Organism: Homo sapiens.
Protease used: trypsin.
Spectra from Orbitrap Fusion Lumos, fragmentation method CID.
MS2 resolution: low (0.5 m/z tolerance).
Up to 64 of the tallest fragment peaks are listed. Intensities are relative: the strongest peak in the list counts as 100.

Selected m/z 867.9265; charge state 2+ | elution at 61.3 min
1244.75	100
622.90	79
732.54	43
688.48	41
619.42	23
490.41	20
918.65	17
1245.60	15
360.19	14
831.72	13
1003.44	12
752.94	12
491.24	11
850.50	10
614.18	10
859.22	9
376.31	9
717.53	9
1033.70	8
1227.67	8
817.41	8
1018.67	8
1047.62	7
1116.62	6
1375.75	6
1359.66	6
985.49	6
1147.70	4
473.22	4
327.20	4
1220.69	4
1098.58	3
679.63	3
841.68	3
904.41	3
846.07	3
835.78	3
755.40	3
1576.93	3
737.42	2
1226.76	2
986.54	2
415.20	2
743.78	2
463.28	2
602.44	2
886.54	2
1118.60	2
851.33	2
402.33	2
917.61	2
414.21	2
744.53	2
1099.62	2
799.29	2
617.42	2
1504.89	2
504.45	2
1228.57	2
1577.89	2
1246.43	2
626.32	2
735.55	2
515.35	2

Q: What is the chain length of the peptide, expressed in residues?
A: The peptide has 13 residues.

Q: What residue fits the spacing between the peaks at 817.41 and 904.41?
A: The gap amounts to 87.00; the matching residue is serine (S) at residue mass 87.03.

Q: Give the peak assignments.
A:
360.19 → b3
376.31 → y1
463.28 → a4
473.22 → b4-H2O
490.41 → y2
491.24 → b4
602.44 → y3-NH3
614.18 → y9-H2O²⁺
619.42 → y3
622.90 → y9²⁺
688.48 → y10²⁺
732.54 → y4
752.94 → y11²⁺
817.41 → b7
831.72 → y5
859.22 → precursor-H2O²⁺
886.54 → b8-H2O
904.41 → b8
918.65 → y6
985.49 → b9-H2O
1003.44 → b9
1033.70 → y7
1098.58 → b10-H2O
1116.62 → b10
1147.70 → y8
1226.76 → y9-H2O
1227.67 → b11-H2O or y9-NH3
1244.75 → y9
1359.66 → b12
1375.75 → y10

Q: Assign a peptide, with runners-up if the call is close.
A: TEEMPNDSVLENK(tmt)
Posterior probability: 0.99
Other possibilities: n/a

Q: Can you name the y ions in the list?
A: y1, y2, y3, y4, y5, y6, y7, y8, y9, y10 and y11.